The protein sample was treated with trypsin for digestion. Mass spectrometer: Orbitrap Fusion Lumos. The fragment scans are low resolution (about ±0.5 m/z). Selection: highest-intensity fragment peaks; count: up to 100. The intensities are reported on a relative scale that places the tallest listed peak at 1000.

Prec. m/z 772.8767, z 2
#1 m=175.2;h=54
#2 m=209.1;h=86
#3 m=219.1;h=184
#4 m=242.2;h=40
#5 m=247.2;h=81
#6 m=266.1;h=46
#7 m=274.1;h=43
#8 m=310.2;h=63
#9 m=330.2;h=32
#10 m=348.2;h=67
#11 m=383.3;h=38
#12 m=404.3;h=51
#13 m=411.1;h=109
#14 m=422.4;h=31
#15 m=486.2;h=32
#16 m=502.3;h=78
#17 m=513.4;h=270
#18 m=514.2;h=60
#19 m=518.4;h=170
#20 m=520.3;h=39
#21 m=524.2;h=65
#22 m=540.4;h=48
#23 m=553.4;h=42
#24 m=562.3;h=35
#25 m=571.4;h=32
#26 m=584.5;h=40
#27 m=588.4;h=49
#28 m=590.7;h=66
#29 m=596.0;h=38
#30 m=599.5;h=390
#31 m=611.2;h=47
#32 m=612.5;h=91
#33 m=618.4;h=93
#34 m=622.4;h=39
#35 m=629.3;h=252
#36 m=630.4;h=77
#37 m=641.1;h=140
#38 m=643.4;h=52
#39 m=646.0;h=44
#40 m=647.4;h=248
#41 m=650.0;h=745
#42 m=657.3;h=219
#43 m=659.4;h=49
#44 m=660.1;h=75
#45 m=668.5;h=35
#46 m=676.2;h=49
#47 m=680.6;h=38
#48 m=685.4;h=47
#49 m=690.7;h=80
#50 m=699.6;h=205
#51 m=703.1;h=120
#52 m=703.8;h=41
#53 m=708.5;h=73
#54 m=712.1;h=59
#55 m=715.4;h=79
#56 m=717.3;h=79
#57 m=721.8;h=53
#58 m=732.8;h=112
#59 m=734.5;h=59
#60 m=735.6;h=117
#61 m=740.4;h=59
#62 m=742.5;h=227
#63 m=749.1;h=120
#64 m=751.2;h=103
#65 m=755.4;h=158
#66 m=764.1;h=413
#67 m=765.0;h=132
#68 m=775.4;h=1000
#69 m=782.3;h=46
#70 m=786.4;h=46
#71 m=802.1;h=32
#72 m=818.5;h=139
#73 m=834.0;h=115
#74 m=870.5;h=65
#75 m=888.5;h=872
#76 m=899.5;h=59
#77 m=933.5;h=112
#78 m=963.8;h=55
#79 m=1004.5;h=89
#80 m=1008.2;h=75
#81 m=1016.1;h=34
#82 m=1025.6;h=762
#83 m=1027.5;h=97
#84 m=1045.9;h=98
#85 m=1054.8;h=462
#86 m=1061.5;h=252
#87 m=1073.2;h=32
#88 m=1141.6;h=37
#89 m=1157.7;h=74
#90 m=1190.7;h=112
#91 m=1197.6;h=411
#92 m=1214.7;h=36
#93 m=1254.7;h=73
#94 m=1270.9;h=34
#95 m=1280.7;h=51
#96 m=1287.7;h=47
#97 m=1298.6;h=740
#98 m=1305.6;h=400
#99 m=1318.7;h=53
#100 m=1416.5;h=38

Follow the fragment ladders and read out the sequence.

Precursor m/z 772.8767 at 2+ works out to 1543.739 Da neutral mass.

Starting from water plus a proton (19.018), the y series reads from the C-terminus:
y1 175.2: +156.2 = R
y3 404.3: +229.1 = a gap that could be D + N, or K/Q + T
y4 518.4: +114.1 = N
y5 647.4: +129.0 = E
y6 775.4: +128.0 = K/Q
y7 888.5: +113.1 = L/I
y8 1025.6: +137.1 = H
y9 1197.6: +172.0 = D(+57.02)
y10 1298.6: +101.0 = T
From the last y ion to the intact peptide (MH+): 246.1 = a gap that could be D + M, or F + V, or M(+15.99) + V

b series | from N-terminus | start H+ (1.007):
b2 247.2: +246.2 = a gap that could be D + M, or F + V, or M(+15.99) + V
b3 348.2: +101.0 = T
b4 520.3: +172.1 = D(+57.02)
b5 657.3: +137.0 = H
b ion 1027.5: +370.2 = residues left unassigned
b ion 1141.6: +114.1 = N
Interval from the last b ion to the full peptide (MH+ less H2O): 385.1 = residues left unassigned

That gives <gap 246.2>TD[+57.0215]HL(K/Q)EN<gap 229.1>R; these steps do not settle the rest. Read L as L or I.

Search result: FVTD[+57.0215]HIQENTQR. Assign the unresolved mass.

FV accounts for the 246.2 gap (calc. 246.137).
TQ accounts for the 229.1 gap (calc. 229.106).
Total: 1543.738 Da calculated, 1543.739 Da from the precursor.

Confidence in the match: 0.90
Fragment ions: 775.4 y6, 888.5 y7, 1025.6 y8, 650.0 y10 2+, 1298.6 y10, 764.1 precursor-H2O 2+, 1197.6 y9, 599.5 y9 2+, 513.4 y8 2+, 629.3 a5 or y5-H2O, 647.4 y5, 742.5 a6, 657.3 b5, 699.6 y11 2+, 219.1 a2, 518.4 y4, 1027.5 b8, 247.2 b2, 502.3 b4-H2O, 348.2 b3, 175.2 y1, 404.3 y3, 1280.7 y10-H2O, 520.3 b4, 1141.6 b9, 1214.7 a10, 330.2 b3-H2O